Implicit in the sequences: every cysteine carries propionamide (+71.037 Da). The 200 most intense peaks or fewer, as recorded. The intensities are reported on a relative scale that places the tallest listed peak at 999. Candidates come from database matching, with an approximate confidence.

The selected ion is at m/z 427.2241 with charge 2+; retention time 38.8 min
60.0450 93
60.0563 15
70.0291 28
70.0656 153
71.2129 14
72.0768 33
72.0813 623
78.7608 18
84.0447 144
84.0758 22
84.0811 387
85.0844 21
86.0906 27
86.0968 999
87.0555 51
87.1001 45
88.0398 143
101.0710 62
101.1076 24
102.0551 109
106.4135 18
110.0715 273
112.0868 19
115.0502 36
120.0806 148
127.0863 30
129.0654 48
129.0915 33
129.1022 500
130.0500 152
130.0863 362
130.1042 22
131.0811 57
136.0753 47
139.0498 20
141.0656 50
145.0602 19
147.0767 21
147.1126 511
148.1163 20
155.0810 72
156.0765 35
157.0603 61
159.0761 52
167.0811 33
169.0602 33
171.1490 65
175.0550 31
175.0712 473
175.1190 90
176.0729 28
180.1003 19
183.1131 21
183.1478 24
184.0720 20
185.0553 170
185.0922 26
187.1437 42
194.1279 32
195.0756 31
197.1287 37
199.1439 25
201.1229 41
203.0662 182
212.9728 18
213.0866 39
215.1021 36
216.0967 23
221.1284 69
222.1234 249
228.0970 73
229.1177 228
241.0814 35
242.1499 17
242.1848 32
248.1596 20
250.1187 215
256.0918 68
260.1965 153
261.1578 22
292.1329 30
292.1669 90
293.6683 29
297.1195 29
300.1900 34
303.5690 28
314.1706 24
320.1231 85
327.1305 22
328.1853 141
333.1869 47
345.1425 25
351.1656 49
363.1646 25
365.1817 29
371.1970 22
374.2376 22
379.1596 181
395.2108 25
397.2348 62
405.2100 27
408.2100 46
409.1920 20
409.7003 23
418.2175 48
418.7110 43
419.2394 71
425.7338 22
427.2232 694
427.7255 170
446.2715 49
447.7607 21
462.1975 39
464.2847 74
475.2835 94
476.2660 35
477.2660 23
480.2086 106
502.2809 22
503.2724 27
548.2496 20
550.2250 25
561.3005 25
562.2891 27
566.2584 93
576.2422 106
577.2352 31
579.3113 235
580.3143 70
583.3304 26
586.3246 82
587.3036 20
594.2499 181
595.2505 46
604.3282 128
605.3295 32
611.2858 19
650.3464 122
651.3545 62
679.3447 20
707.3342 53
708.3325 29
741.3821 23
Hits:
#1 QYTSNIK	85%
PTMs: none; Elemental formula: C37H60N10O13; Monoisotopic mass: 852.4341 Da; Precursor error: -0.6 ppm; Matched intensity: 41%; Backbone bonds with an ion: 3 of 6; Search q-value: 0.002; Source protein: SEC14-like protein 1 (SEC14L1, A0A3Q1LUY5); Protein positions: 151-157; Observed mass: 852.434 Da; Order taken from the database: Q1-S4
What each peak is:
147.1126  y1
260.1965  y2
374.2376  y3
480.2086  b4
594.2499  b5
707.3342  b6
129.1022  y1-H2O
130.0863  y1-NH3
242.1848  y2-H2O
462.1975  b4-H2O
576.2422  b5-H2O
101.0710  a1
365.1817  a3
566.2584  a5
679.3447  a6
418.2175  precursor-H2O(2+)
418.7110  precursor-NH3(2+)
427.2232  precursor(2+)
60.0450  immonium S
84.0447  immonium Q-NH3
84.0811  immonium K-NH3
86.0968  immonium L/I
87.0555  immonium N
101.1076  immonium K
136.0753  immonium Y
85.0844  immonium K-NH3 13C
87.1001  immonium L/I 13C
130.1042  y1-H2O 13C
148.1163  y1 13C
427.7255  precursor(2+) 13C
595.2505  b5 13C
708.3325  b6 13C

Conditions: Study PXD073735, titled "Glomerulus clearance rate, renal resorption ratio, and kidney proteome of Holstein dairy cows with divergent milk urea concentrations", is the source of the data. The sample was taken from Bos taurus. Conditions of this sample: strain: German Holstein; material: kidney cortex and medulla; medium: total mixed ration, 15% crude protein. The sample was digested using trypsin. The measurements were made on Q Exactive HF.